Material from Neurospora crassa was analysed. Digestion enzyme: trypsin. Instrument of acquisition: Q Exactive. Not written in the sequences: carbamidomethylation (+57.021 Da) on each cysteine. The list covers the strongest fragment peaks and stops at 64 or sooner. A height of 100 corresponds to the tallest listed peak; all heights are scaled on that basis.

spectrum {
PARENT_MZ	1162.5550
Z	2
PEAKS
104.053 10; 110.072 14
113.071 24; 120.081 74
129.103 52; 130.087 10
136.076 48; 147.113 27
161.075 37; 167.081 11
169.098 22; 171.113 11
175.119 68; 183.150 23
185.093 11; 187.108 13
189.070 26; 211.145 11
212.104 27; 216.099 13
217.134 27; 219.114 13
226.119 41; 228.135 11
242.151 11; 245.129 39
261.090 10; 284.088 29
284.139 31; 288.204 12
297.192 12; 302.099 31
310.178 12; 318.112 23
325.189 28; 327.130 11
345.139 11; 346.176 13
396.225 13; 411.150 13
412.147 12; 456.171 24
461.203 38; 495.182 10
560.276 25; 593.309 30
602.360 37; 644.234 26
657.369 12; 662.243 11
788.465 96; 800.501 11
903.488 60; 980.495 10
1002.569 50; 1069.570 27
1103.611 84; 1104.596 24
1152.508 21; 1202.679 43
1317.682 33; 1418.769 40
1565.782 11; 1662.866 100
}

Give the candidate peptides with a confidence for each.
GMEGDATPFTDVTVDSVSNLLR - very strong

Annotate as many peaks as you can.
  1662.866 y15
  788.465 y7
  1103.611 y10
  120.081 imm. F
  175.119 y1
  903.488 y8
  1002.569 y9
  1202.679 y11
  1418.769 y13
  245.129 int. PF
  461.203 int. PFTD
  161.075 a2
  602.360 y5
  1317.682 y12
  302.099 int. EGD
  284.088 int. EGD-H2O
  217.134 int. PF-CO
  644.234 b7-H2O
  189.070 b2
  560.276 int. PFTDV
  318.112 b3
  169.098 int. SV-H2O
  346.176 int. TPF
  187.108 int. SV
  288.204 y2
  662.243 b7
  228.135 int. NL
  345.139 int. GDAT
  261.090 int. ME
  104.053 imm. M